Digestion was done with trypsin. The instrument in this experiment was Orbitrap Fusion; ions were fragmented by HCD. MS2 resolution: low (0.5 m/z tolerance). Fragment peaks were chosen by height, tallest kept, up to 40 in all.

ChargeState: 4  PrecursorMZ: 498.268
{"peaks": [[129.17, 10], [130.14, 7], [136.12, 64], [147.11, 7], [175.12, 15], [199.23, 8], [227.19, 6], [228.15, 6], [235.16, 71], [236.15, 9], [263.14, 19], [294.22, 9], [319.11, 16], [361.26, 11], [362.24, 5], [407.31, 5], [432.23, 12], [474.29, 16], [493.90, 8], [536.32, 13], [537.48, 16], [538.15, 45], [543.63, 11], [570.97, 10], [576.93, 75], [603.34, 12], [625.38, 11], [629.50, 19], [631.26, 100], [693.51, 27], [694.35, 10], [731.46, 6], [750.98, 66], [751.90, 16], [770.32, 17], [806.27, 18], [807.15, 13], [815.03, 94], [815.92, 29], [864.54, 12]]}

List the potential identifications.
{"VYVQDKLREQGAELWR": "near certain"}

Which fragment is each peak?
immonium Y at 136.12, y1 at 175.12, a2 at 235.16, b2 at 263.14, y2 at 361.26, b3 at 362.24, y3 at 474.29, p-H2O++++ at 493.90, y14+++ at 576.93, y4 at 603.34, y10++ at 629.50, y15+++ at 631.26, y11++ at 693.51, y6 at 731.46, y12++ at 750.98, y13++ at 815.03, y14++ at 864.54